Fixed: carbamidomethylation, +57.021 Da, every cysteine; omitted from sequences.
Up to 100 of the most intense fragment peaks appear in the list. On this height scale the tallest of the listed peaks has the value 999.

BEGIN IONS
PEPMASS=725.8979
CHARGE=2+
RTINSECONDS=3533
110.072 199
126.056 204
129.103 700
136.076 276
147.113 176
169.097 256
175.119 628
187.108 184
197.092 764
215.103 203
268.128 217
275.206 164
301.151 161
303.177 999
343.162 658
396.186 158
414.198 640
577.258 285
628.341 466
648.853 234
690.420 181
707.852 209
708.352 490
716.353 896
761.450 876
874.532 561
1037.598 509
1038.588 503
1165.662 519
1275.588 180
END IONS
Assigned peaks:
| m/z | ion |
|---|---|
| 129.103 | y1-H2O |
| 136.076 | immonium Y |
| 147.113 | y1 |
| 187.108 | a2 |
| 197.092 | b2-H2O |
| 215.103 | b2 |
| 268.128 | b3-H2O |
| 275.206 | y2 |
| 301.151 | internal TAGA |
| 343.162 | b4 |
| 396.186 | b5-H2O |
| 414.198 | b5 |
| 577.258 | b6 |
| 690.420 | y6 |
| 761.450 | y7 |
| 874.532 | y8 |
| 1037.598 | y9 |
| 1165.662 | y11 |
Sequence: (ac)-ATAGAYIASQTVKK
Confidence in the match: 85%
Chemical formula: C64H107N17O21 | Calculated mass: 1449.7827 Da | Error: -1.0 ppm | Intensity explained: 58% | Bonds covered: 9 of 13 | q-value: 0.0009 | Species: Homo sapiens | Precursor neutral mass: 1449.781 Da | Residues whose order the peaks leave open: A1-T2, S9-V12

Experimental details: Material from Homo sapiens was analysed. Experimental condition: strain: HCT116; material: cells; genotype: PSMD6-EGFP-3xFLAG knock-in (homozygous); treatment: formaldehyde cross-linking 0.2%; extract: anti-FLAG pull-down, FLAG peptide elution. The sample was digested using trypsin. Data were collected with HCD fragmentation on Q Exactive.